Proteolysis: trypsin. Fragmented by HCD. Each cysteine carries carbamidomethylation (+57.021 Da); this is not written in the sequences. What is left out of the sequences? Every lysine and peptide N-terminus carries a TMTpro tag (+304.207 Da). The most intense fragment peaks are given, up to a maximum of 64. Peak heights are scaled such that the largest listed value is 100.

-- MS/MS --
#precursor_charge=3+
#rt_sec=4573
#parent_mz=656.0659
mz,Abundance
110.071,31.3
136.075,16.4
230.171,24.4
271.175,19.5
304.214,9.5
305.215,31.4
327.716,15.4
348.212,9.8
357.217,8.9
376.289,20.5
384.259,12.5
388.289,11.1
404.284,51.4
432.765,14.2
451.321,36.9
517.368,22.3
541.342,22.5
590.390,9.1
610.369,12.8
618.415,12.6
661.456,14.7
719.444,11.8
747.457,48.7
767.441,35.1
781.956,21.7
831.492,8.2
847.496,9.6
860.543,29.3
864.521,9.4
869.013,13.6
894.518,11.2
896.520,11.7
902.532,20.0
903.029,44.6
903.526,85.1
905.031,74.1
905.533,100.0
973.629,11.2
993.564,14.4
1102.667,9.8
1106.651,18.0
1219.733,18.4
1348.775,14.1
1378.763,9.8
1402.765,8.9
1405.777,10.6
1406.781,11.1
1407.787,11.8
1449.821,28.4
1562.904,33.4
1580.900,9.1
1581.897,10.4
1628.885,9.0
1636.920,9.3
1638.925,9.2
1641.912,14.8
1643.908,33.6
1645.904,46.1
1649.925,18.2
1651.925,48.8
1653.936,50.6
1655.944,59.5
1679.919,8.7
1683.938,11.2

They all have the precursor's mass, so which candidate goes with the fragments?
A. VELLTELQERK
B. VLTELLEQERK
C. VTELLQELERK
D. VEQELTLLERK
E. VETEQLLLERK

Selected: B, VLTELLEQERK. Number of matched b and y ions: 10 for A, 19 for B, 10 for C, 6 for D and 5 for E.

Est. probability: 99%
Matched peaks:
304.21 → y2++
305.22 → cleaved tag
376.29 → a1
404.28 → b1
432.77 → y4++
451.32 → y1
517.37 → b2
590.39 → y2-NH3
610.37 → y7++
618.42 → b3
719.44 → y3-NH3
747.46 → b4
781.96 → y10++
847.50 → y4-NH3
860.54 → b5
864.52 → y4
973.63 → b6
993.56 → y5
1102.67 → b7
1106.65 → y6
1219.73 → y7
1348.78 → y8
1449.82 → y9
1562.90 → y10